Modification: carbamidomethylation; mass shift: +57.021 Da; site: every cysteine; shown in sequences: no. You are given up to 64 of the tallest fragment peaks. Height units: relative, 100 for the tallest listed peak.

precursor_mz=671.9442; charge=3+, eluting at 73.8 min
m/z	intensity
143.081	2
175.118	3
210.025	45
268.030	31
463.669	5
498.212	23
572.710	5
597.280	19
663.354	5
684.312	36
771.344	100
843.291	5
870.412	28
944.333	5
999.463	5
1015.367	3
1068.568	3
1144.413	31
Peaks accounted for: 175.118 = y1+, 498.212 = y3+, 597.280 = y4+, 684.312 = y5+, 771.344 = y6+, 870.412 = y7+, 999.463 = y8+, 143.081 = b2+, 843.291 = b8+, 944.333 = b9+, 1015.367 = b10+, 1144.413 = b11+, 572.710 = b11++, 463.669 = b9-H2O++
Candidates, best first:
1. AADCCHGATAEVSSVCYR - 0.99
Monoisotopic mass: 2012.8139 Da | Precursor mass error: -1.5 ppm | Matched intensity: 76% | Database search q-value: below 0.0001 | Organism: Pseudomonas putida | Residues whose order the peaks leave open: D3-A8, C16-Y17

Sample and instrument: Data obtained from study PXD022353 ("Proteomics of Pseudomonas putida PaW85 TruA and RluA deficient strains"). Organism of origin: Pseudomonas putida KT2440. Sample details: strain: PaW85 (KT2440 isogenic); material: whole cells; genotype: rluA deletion; medium: M9 glucose + casamino acids; time: mid-log phase. Proteins were cut into peptides with trypsin. Acquired on LTQ Orbitrap XL.